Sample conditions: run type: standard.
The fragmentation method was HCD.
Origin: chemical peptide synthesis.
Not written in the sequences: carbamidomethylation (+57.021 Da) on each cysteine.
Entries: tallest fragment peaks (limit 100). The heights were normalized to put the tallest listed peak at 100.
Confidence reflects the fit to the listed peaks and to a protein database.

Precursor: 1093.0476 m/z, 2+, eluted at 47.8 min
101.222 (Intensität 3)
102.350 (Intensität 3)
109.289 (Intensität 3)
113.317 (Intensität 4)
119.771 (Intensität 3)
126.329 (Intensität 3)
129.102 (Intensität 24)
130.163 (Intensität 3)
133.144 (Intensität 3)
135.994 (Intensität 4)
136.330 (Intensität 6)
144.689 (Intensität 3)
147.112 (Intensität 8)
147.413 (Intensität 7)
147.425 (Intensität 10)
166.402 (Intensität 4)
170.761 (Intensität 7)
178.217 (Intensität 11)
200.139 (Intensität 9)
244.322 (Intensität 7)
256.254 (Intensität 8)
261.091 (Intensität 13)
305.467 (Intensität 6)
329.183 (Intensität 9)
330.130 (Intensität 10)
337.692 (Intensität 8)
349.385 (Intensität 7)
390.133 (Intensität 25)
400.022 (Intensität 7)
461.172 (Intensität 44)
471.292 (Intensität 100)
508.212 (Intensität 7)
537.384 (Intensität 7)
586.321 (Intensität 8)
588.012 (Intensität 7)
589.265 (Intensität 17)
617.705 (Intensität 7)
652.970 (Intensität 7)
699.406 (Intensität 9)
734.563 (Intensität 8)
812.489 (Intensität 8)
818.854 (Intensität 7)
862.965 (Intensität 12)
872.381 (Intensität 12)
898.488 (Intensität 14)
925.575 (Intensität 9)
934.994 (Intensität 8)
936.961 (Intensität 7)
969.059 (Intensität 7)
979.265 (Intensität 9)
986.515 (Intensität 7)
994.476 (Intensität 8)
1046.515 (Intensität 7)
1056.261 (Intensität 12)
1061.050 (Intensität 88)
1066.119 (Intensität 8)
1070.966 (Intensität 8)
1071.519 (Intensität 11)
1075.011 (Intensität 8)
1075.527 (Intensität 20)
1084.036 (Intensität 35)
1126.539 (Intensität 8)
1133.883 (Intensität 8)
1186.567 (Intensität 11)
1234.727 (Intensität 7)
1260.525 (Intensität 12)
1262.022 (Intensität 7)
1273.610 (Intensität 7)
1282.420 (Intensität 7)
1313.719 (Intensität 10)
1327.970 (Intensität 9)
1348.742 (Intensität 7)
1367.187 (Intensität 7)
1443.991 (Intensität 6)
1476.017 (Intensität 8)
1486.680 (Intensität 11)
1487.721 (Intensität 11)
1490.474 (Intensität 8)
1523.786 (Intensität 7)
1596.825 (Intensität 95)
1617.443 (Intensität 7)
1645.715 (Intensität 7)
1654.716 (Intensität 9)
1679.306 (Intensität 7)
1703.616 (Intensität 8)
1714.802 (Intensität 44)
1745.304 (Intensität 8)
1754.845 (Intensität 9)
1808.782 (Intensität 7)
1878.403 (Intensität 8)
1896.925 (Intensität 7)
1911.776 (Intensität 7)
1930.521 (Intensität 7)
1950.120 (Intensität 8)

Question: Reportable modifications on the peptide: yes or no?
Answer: No modifications to list.

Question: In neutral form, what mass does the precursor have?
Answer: With 1.00728 as the proton mass, (m/z − 1.00728) × 2 = 2184.081 Da.

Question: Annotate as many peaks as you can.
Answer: 129.102 y1-H2O, 147.112 y1, 200.139 int AK, 261.091 b2, 329.183 int EAK, 330.130 int EEA, 390.133 b3, 461.172 b4, 471.292 y4, 586.321 y5, 589.265 b5, 699.406 y6, 812.489 y7, 862.965 y15++, 872.381 b8, 898.488 y16++, 925.575 y8, 1084.036 parent-H2O++, 1260.525 b11, 1313.719 y11, 1486.680 b13, 1596.825 y14, 1714.802 b15

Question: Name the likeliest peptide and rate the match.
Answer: MEEAKPADSWDLIIDPNLK
Match confidence: 0.99

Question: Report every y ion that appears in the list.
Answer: y1, y4, y5, y6, y7, y8, y11, y14, y15 and y16.

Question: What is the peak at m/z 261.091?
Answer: The annotation at m/z 261.091 is b2, which stands for the first 2 residues (ME), charge 1+.